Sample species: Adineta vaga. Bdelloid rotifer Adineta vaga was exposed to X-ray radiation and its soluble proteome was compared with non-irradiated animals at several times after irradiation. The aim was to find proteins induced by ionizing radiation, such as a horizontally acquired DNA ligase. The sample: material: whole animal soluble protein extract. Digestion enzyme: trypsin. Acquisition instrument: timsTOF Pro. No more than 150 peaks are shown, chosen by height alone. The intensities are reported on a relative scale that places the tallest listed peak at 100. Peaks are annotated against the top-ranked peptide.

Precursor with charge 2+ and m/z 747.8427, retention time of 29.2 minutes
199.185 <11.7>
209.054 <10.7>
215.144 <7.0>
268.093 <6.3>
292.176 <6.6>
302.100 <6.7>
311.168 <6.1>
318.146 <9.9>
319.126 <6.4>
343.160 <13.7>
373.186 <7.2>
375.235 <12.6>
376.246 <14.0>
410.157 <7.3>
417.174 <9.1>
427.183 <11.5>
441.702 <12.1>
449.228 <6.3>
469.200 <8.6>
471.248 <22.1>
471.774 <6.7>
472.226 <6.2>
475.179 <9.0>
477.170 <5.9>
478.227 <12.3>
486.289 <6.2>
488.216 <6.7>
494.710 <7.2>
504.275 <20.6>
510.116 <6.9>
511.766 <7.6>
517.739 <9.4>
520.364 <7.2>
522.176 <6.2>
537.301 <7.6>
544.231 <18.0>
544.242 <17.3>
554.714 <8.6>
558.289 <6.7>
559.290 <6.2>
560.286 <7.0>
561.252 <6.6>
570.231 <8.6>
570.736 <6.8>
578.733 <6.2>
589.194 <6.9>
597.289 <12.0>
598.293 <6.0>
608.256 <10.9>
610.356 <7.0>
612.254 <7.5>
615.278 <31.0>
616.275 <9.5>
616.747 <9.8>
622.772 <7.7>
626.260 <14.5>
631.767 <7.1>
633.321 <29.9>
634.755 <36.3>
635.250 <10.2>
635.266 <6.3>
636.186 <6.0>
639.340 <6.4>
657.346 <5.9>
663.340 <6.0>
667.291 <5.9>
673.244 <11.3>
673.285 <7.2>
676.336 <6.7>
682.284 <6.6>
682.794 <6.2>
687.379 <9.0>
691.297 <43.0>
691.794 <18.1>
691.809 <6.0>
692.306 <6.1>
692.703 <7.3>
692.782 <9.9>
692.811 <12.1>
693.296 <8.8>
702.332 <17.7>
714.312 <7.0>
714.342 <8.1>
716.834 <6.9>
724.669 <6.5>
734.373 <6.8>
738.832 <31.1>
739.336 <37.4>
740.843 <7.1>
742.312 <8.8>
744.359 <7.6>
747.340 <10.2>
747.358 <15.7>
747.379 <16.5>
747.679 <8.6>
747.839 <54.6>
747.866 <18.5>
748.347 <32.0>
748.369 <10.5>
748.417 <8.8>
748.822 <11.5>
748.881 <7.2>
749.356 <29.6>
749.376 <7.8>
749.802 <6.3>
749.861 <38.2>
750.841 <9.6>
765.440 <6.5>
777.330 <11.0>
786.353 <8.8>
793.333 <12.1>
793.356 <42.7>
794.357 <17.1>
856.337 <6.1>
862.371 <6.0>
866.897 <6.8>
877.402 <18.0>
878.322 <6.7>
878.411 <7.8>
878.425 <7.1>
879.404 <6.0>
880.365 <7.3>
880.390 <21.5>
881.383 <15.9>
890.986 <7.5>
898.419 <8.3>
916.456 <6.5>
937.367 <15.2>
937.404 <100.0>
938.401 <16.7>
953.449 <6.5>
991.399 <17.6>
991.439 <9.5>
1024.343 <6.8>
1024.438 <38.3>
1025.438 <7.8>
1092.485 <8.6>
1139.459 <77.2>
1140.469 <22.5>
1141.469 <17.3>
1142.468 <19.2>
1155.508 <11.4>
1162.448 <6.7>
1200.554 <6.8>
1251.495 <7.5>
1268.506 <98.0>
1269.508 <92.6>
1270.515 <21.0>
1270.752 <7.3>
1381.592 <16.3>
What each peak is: 375.24 [y3 +SLR], 504.28 [y4 +E], 633.32 [y5 +E], 793.36 [y6 +C(cam)], 880.39 [y7 +S], 937.40 [y8 +G], 469.20 [y8(2+)], 1024.44 [y9 +S], 1139.46 [y10 +D], 570.23 [y10(2+)], 1268.51 [y11 +E], 634.76 [y11(2+)], 1381.59 [y12 +I], 691.30 [y12(2+)], 471.25 [b4], 702.33 [b7 +SGS], 862.37 [b8 +C(cam)], 991.40 [b9 +E], 1251.50 [y11-NH3], 682.28 [y12-H2O(2+)], 682.79 [y12-NH3(2+)], 597.29 [b6-H2O], 738.83 [parent-H2O(2+)], 739.34 [parent-NH3(2+)], 747.84 [parent(2+)], 570.74 [y10(2+)+i], 598.29 [b6-H2O+i], 691.79 [y12(2+)+i], 748.35 [parent(2+)+i], 794.36 [y6+i], 938.40 [y8+i], 1025.44 [y9+i], 1140.47 [y10+i], 1141.47 [y10+2i], 1142.47 [y10+3i], 1269.51 [y11+i], 1270.52 [y11+2i]
Shortlist:
- IIEDSGSC(cam)EESLR 99%
PTMs: carbamidomethylation on C8; Chemical formula: C59H99N17O26S; Calculated monoisotopic mass: 1493.6668 Da; Precursor error: +2.7 ppm; Explained intensity: 50%; Backbone bonds with an ion: 10 of 12; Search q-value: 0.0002; Precursor neutral mass: 1493.671 Da